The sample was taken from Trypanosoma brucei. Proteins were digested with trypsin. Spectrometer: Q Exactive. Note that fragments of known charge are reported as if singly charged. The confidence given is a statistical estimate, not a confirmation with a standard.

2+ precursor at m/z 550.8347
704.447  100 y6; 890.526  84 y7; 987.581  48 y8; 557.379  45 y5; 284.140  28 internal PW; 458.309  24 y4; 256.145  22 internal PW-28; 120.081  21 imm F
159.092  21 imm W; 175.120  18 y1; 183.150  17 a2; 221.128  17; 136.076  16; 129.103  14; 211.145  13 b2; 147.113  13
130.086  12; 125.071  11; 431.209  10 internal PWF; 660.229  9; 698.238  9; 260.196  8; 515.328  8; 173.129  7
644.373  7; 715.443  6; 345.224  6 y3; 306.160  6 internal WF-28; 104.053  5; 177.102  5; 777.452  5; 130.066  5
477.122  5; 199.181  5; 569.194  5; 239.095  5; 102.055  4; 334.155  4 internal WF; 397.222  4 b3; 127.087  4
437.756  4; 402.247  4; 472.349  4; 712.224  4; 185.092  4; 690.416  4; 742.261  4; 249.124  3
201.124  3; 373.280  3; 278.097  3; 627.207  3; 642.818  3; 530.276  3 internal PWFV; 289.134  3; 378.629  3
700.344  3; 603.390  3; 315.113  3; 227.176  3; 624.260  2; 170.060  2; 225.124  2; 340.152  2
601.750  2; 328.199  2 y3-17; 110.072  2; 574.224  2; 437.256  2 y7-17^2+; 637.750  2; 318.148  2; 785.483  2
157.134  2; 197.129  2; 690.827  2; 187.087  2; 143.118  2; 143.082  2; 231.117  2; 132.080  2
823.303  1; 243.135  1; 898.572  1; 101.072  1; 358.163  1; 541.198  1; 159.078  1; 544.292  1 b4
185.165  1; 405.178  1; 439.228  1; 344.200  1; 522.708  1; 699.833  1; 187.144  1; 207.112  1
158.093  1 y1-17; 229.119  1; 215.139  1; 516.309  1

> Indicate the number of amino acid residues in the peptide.
9 residues in total.

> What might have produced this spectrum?
LPWFVIAVR, probability 0.99

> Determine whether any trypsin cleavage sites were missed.
No missed sites.

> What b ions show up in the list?
b2, b3 and b4.

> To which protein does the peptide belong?
MYND-type domain-containing protein (Tb07.21H15.320, Q57XS7), residues 177 to 185.